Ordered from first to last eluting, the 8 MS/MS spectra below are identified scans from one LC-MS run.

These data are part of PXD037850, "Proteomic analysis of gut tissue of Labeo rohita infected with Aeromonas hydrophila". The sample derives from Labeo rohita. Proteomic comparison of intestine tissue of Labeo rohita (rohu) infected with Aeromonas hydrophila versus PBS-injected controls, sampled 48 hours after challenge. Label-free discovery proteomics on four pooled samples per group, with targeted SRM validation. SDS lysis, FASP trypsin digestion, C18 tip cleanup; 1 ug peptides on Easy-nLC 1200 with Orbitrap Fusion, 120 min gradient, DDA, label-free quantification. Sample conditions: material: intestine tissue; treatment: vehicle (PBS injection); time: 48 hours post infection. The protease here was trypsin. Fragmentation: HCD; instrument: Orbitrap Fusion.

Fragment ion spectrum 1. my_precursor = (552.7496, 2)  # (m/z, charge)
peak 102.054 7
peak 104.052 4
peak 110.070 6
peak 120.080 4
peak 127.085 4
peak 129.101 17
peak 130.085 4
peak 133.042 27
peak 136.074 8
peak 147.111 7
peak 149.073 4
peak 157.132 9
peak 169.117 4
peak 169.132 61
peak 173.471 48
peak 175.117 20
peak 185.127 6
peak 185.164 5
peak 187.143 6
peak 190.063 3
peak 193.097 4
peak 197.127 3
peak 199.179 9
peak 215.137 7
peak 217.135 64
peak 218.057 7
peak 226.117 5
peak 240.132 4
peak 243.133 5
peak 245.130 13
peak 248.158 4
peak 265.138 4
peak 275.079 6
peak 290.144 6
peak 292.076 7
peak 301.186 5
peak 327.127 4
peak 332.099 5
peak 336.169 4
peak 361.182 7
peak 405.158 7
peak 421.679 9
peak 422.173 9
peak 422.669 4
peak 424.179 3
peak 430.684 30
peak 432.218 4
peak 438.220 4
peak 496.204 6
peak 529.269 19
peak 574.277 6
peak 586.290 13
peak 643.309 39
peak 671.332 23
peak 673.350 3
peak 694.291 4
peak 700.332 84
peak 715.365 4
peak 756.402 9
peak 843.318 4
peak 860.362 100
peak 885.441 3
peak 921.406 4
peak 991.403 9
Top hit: LMC[+57.0215]GGGPAADR
Confidence: near certain
Close rivals: none found
Modifications: carbamidomethylation on C3; Error: -0.5 ppm; Matched intensity: 62%; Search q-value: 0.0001
Fragment assignments:
ion	m/z
imm(M)	104.052
imm(C(cam))	133.042
y1	175.117
C[+57.0215]G-CO internal	190.063
a2	217.135
C[+57.0215]G internal	218.057
GPA internal	226.117
PAA internal	240.132
b2	245.130
y5 2+	265.138
C[+57.0215]GG internal	275.079
y2	290.144
MC[+57.0215] internal	292.076
C[+57.0215]GGG internal	332.099
y3	361.182
b3	405.158
y9-H2O 2+	421.679
y9-NH3 2+	422.173
y9 2+	430.684
y4	432.218
y10 2+	496.204
y5	529.269
y6	586.290
y7	643.309
y8	700.332
y9	860.362
y10	991.403

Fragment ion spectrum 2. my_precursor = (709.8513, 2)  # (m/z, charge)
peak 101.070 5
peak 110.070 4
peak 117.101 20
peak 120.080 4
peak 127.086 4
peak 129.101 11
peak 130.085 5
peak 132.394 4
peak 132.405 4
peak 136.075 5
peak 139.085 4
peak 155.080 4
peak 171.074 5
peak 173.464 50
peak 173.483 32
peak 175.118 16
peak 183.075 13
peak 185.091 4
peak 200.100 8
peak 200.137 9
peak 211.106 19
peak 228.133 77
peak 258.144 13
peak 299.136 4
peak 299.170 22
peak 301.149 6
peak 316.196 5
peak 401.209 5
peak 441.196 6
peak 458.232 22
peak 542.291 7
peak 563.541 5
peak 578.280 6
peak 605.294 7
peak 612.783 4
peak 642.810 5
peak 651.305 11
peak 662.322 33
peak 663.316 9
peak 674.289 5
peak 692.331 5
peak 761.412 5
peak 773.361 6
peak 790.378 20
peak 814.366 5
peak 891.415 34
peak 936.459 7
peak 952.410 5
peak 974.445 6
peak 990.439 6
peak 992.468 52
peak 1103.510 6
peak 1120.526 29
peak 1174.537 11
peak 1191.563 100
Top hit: VQAQTTQGFGPER
Confidence: very likely
Close rivals: none found
Modifications: none; Error: -4.9 ppm; Matched intensity: 66%; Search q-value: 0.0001
Fragment assignments:
ion	m/z
imm(Q)	101.070
imm(F)	120.080
GP-CO internal	127.086
GP internal	155.080
y1	175.118
QA internal	200.100
a2	200.137
b2-NH3	211.106
b2	228.133
b3	299.170
AQT internal	301.149
y3	401.209
y4	458.232
y5	605.294
y12-H2O 2+	651.305
y6	662.322
y7-NH3	773.361
y7	790.378
y8	891.415
y9-H2O	974.445
y9	992.468
y10-NH3	1103.510
y10	1120.526
y11-NH3	1174.537
y11	1191.563

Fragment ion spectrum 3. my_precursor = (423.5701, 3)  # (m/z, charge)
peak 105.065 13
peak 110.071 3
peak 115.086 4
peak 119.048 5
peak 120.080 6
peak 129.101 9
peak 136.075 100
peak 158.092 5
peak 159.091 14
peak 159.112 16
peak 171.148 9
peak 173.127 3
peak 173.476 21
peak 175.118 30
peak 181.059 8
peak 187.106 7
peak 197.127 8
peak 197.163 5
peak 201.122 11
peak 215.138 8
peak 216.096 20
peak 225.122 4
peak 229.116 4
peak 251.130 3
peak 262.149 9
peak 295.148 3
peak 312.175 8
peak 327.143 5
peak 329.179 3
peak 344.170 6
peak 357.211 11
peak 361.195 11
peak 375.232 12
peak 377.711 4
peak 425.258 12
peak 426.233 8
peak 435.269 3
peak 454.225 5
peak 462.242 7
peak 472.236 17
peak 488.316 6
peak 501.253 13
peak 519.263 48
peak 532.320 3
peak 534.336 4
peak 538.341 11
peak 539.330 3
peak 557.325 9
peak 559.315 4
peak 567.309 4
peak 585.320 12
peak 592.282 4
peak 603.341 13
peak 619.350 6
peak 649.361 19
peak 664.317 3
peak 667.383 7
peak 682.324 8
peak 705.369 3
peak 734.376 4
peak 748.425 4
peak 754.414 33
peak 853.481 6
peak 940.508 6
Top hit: SQLSVSELLHR
Confidence: near certain
Close rivals: none found
Modifications: none; Error: +0.0 ppm; Matched intensity: 22%; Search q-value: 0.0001
Fragment assignments:
ion	m/z
imm(H)	110.071
y1-NH3	158.092
y1	175.118
b2	216.096
y2-NH3	295.148
y2	312.175
b3	329.179
y6 2+	377.711
y3	425.258
y4	538.341
y5	667.383
y6	754.414
y7	853.481
y8	940.508
Likely co-fragmented peptide: KLDDLYGTWR (3+, m/z 422.89): b3 357.211, y2 361.195, y3 462.242, b4 472.236, y4 519.263, b5 585.320, y5 682.324

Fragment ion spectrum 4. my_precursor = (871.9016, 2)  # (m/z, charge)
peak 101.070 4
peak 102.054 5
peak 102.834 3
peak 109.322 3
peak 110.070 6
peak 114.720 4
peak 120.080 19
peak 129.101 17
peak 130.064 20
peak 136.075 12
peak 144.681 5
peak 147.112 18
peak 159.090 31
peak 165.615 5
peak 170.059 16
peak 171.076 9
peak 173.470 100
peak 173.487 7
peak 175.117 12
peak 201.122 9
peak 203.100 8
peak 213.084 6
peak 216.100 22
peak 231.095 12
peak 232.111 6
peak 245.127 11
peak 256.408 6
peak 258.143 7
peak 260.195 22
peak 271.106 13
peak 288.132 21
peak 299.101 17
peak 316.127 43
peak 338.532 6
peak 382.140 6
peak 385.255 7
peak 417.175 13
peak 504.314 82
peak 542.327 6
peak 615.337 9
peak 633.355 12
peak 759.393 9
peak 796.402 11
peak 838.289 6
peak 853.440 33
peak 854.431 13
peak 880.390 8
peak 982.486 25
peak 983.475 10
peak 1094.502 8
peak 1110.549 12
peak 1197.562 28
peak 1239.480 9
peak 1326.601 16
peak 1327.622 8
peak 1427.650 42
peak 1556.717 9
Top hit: WETESQEGYEPFLK
Confidence: near certain
Close rivals: none found
Modifications: none; Error: +2.9 ppm; Matched intensity: 58%; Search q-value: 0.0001
Fragment assignments:
ion	m/z
imm(Q)	101.070
imm(E)	102.054
imm(F)	120.080
y1-H2O	129.101
imm(Y)	136.075
y1	147.112
imm(W)	159.090
ET-CO internal	203.100
ET-H2O internal	213.084
ET internal	231.095
PF internal	245.127
y2	260.195
a2	288.132
b2	316.127
b3	417.175
y4	504.314
y5-H2O	615.337
y5	633.355
y7	853.440
y8	982.486
y9	1110.549
y10	1197.562
b10	1239.480
y11	1326.601
y12	1427.650
y13	1556.717

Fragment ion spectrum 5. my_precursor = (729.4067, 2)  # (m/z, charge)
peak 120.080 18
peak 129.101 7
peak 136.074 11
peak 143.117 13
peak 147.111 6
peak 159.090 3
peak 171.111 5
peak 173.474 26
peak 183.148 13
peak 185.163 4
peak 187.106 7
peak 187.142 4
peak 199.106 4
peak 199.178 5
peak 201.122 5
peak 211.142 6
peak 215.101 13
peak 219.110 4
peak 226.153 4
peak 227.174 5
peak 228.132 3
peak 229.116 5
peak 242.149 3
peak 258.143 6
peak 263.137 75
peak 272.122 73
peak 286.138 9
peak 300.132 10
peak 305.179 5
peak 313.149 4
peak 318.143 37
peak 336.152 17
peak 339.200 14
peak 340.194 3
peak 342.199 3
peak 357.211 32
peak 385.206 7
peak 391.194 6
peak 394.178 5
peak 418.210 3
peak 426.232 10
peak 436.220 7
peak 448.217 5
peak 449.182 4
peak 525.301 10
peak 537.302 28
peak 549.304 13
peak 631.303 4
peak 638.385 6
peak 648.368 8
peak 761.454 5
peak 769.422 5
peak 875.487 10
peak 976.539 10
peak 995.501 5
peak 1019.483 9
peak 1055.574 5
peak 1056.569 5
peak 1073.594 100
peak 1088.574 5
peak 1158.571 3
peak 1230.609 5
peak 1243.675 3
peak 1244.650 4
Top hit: VDGLPTNLVIMGTK
Confidence: near certain
Close rivals: none found
Modifications: none; Error: +2.0 ppm; Matched intensity: 57%; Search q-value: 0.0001
Fragment assignments:
ion	m/z
y1-H2O	129.101
GL-CO internal	143.117
y1	147.111
GL internal	171.111
LP-CO internal	183.148
a2	187.106
PT internal	199.106
LP internal	211.142
b2	215.101
NL internal	228.132
b3	272.122
DGL internal	286.138
y3	305.179
PTN internal	313.149
a4	357.211
b4	385.206
y4-H2O	418.210
LPTN internal	426.232
y4	436.220
PTNLV internal	525.301
y10 2+	537.302
y5	549.304
PTNLVI internal	638.385
y6	648.368
y7	761.454
y8	875.487
y9	976.539
y10-H2O	1055.574
y10-NH3	1056.569
y10	1073.594

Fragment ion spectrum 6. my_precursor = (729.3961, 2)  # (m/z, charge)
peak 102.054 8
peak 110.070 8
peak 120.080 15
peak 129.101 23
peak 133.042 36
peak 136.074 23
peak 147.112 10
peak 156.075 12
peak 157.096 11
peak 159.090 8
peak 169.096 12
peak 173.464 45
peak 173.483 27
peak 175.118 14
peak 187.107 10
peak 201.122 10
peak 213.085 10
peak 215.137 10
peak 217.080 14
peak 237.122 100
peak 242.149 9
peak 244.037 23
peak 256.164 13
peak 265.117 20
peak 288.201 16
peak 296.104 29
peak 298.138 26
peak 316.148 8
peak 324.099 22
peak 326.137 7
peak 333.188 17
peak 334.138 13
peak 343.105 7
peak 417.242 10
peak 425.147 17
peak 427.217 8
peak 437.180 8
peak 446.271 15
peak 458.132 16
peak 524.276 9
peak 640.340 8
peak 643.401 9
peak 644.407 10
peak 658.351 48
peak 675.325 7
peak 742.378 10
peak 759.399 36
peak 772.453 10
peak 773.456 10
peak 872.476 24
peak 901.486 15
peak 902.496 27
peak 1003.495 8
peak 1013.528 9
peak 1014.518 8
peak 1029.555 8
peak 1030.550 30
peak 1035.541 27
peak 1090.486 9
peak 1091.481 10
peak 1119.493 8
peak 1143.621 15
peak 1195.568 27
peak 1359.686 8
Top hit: VSELQEELLELR
Confidence: very likely
Close rivals: none found
Modifications: none; Error: +0.2 ppm; Matched intensity: 13%; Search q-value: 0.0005
Fragment assignments:
ion	m/z
imm(E)	102.054
b2-H2O	169.096
y1	175.118
b2	187.107
y2	288.201
b3-H2O	298.138
b3	316.148
y3	417.242
y6	772.453
y7	901.486
y8	1029.555
Likely co-fragmented peptide: TYC[+57.0215]YLTPDLWK (2+, m/z 730.35): y1 147.112, b2 265.117, y2 333.188, b3 425.147, y3 446.271, y5 658.351, y6 759.399, y8 1035.541, y9 1195.568

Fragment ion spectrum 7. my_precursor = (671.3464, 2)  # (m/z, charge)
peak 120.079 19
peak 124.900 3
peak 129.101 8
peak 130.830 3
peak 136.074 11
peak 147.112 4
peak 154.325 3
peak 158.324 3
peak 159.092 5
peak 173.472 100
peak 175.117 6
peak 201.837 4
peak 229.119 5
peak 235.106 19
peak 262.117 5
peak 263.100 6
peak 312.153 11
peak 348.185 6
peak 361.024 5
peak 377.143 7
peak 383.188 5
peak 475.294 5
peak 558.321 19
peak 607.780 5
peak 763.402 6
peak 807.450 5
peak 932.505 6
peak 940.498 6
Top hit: DFFNFLPLSNK
Confidence: near certain
Close rivals: none found
Modifications: none; Error: +1.3 ppm; Matched intensity: 30%; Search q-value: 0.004
Fragment assignments:
ion	m/z
imm(F)	120.079
y1-H2O	129.101
y1	147.112
a2	235.106
b2	263.100
y3	348.185
y5	558.321
y8	932.505

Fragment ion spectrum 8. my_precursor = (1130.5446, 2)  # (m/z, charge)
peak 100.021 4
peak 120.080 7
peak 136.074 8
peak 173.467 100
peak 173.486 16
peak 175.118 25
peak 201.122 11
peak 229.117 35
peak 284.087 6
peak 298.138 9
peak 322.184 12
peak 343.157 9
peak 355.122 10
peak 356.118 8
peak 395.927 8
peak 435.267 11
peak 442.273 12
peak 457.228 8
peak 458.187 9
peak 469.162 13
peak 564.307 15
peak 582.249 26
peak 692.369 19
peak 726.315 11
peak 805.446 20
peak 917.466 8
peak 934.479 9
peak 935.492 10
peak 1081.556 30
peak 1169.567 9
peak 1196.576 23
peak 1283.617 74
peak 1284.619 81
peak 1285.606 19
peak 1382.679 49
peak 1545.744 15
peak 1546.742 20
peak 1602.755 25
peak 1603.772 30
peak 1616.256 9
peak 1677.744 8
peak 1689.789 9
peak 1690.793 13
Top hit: IDIDNSGYVSDFELQELFR
Confidence: near certain
Close rivals: none found
Modifications: none; Error: +2.3 ppm; Matched intensity: 64%; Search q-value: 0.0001
Fragment assignments:
ion	m/z
imm(F)	120.080
imm(Y)	136.074
y1	175.118
a2	201.122
b2	229.117
y2	322.184
IDN internal	343.157
y3	435.267
b4	457.228
DIDN internal	458.187
y4	564.307
y5	692.369
y6	805.446
y7-NH3	917.466
y7	934.479
y8	1081.556
y9	1196.576
y10	1283.617
y10 13C	1284.619
y11	1382.679
y12	1545.744
y12 13C	1546.742
y13	1602.755
y14	1689.789
y14 13C	1690.793